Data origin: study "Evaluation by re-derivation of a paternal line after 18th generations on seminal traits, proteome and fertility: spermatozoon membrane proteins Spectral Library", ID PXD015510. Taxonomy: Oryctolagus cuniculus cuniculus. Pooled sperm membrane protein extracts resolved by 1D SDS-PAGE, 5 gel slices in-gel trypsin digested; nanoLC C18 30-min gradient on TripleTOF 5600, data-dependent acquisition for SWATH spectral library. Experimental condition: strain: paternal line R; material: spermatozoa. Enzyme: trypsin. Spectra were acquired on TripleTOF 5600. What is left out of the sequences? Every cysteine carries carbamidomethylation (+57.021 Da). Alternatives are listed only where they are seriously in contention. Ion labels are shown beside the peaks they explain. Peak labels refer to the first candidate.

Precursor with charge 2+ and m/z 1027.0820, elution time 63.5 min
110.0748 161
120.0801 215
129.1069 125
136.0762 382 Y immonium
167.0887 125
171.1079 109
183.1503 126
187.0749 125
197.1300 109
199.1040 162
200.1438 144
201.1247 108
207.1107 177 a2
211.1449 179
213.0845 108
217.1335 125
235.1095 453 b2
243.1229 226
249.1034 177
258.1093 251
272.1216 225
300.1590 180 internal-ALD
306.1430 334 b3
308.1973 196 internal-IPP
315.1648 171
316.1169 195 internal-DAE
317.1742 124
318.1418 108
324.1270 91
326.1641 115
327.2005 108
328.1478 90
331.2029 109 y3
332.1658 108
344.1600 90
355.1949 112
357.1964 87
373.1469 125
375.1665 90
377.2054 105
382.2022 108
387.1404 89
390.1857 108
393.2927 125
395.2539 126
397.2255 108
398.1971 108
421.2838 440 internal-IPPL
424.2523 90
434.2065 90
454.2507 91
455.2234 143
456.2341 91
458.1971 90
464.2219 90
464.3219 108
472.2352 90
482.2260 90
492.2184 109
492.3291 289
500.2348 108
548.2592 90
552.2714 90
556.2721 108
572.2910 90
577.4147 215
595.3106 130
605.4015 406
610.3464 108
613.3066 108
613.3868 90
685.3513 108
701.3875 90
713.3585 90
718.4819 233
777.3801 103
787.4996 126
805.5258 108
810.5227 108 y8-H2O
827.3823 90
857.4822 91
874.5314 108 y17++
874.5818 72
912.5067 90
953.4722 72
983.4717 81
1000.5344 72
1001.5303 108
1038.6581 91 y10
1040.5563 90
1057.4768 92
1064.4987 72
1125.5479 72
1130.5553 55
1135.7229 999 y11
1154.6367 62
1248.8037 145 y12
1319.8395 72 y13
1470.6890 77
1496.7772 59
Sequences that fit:
- YAALDAEAIPPLLALLSSPK	90%
Mods: none | Mass error: -0.6 ppm | Intensity explained: 28% | Backbone bonds with an ion: 7 of 19 | Protein's organism: Oryctolagus cuniculus | Measured neutral mass: 2052.149 Da | Stretches of unproven order: Y1-A2, L4-E7, P11-S17, S18-K20